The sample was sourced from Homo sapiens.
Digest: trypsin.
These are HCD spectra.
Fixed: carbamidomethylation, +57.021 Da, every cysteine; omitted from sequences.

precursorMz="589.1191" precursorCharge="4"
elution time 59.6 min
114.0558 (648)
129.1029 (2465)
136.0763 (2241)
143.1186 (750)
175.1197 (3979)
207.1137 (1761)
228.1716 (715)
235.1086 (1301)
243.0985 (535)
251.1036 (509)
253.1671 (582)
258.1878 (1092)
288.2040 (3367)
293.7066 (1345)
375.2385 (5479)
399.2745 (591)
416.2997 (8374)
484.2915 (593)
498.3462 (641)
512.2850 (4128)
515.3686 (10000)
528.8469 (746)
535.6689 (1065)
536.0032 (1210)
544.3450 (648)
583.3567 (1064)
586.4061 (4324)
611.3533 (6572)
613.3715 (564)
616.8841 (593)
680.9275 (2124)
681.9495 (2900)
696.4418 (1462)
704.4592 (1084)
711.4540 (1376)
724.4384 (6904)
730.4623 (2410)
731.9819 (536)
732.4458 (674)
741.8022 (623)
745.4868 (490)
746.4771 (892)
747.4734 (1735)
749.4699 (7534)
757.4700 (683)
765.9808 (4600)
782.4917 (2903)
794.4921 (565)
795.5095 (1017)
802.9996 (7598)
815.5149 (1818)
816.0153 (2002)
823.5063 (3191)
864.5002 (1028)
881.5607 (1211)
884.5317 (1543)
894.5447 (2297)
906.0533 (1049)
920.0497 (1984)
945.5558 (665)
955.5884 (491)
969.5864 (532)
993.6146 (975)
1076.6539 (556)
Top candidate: (ac)-AELRVLVAVKRVIDYAVKIR
Chance of being right: 0.99
Taxon: Homo sapiens; Measured neutral mass: 2352.447 Da
Fragment annotation:
b1 114.0558
imm Y 136.0763
y1 175.1197
YA-CO internal 207.1137
VK internal 228.1716
YA internal 235.1086
b2 243.0985
y4++ 258.1878
y2 288.2040
y5++ 293.7066
y6++ 375.2385
y3-NH3 399.2745
y3 416.2997
a4 484.2915
y4-NH3 498.3462
b4 512.2850
y4 515.3686
b14+++ 535.6689
b14+++ isotope 536.0032
a5 583.3567
y5 586.4061
b5 611.3533
y10++ 616.8841
y11++ 680.9275
a6 696.4418
y18+++ 704.4592
b6 724.4384
y12++ 730.4623
y6-NH3 732.4458
b13++ 745.4868
y19+++ 747.4734
y6 749.4699
y13-NH3++ 757.4700
y13++ 765.9808
b14-NH3++ 794.4921
a7 795.5095
b14++ 802.9996
y14++ 815.5149
y14++ isotope 816.0153
b7 823.5063
y7 864.5002
b15++ 884.5317
b8 894.5447
b16++ 920.0497
b17++ 969.5864
b9 993.6146
y9 1076.6539